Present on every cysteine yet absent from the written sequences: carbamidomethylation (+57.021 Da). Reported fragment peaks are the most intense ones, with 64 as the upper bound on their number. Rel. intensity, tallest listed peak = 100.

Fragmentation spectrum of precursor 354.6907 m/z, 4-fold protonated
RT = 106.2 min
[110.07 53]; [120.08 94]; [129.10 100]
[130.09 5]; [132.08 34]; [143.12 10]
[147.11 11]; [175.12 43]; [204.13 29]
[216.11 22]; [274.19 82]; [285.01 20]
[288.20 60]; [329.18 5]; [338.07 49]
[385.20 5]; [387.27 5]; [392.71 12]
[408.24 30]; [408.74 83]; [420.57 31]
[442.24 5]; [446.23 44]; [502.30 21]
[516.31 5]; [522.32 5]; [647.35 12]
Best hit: FKAADVHMEVLR 0.99
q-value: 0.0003
Protein match: Methionine import ATP-binding protein MetN 1 (metN1, Q88RL5)
Neutral mass: 1414.734 Da
Order taken from the database: F1-D5
Identified fragments:
* 110.07 = immonium H
* 120.08 = immonium F
* 175.12 = y1+
* 288.20 = y2+
* 385.20 = b7++
* 387.27 = y3+
* 392.71 = y6++
* 442.24 = y7++
* 516.31 = y4+
* 647.35 = y5+

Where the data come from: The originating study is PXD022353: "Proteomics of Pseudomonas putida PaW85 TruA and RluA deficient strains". The sample comes from Pseudomonas putida KT2440. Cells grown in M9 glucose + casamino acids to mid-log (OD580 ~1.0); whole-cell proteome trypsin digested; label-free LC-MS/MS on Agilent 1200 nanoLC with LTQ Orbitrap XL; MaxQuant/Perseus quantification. The proteins were cleaved with trypsin. Data were collected on LTQ Orbitrap XL.